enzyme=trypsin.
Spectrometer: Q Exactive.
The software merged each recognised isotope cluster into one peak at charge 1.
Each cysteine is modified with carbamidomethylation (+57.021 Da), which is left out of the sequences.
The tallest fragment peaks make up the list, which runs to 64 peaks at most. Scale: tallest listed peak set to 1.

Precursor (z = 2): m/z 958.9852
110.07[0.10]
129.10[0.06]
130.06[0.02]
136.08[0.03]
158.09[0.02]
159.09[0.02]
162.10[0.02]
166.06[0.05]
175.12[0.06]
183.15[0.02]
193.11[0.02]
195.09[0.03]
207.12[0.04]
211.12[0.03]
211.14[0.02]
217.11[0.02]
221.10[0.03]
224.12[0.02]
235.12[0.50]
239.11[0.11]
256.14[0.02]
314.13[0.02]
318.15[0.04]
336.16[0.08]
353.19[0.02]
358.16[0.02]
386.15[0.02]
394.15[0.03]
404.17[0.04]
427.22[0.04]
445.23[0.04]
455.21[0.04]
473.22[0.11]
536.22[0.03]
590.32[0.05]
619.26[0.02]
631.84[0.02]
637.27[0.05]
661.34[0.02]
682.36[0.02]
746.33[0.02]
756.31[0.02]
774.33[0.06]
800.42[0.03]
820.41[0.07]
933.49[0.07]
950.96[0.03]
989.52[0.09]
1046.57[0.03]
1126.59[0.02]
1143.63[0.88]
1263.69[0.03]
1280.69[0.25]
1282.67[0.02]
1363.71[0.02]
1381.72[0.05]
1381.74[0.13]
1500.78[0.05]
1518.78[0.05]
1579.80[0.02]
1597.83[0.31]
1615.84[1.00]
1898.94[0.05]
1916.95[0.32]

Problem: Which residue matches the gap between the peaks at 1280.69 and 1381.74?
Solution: Observed 101.05, residue mass 101.05, matched to threonine (T).

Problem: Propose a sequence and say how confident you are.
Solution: WDPHTHPIITEVSGTAR
How sure: 99%

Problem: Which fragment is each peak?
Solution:
ion	m/z
imm H	110.07
y1-NH3	158.09
imm W	159.09
y1	175.12
PI-CO internal	183.15
PH-CO internal	207.12
HT-CO internal	211.12
PI internal	211.14
HT-H2O internal	221.10
PH internal	235.12
HT internal	239.11
PHT-H2O internal	318.15
PHT internal	336.16
PHTH internal	473.22
b4	536.22
y6	590.32
b5-H2O	619.26
y12-H2O 2+	631.84
b5	637.27
y13-H2O 2+	682.36
a6	746.33
b6-H2O	756.31
b6	774.33
y8	820.41
y9	933.49
y10	1046.57
y11	1143.63
y12	1280.69
y13	1381.74
y14-H2O	1500.78
y14	1518.78
y15-H2O	1597.83
y15	1615.84
parent	1916.95

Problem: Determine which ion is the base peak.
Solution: At m/z 1615.84 the ion is y15, which denotes the last 15 residues (PHTHPIITEVSGTAR), charge 1+.

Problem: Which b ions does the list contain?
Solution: b4, b5 and b6.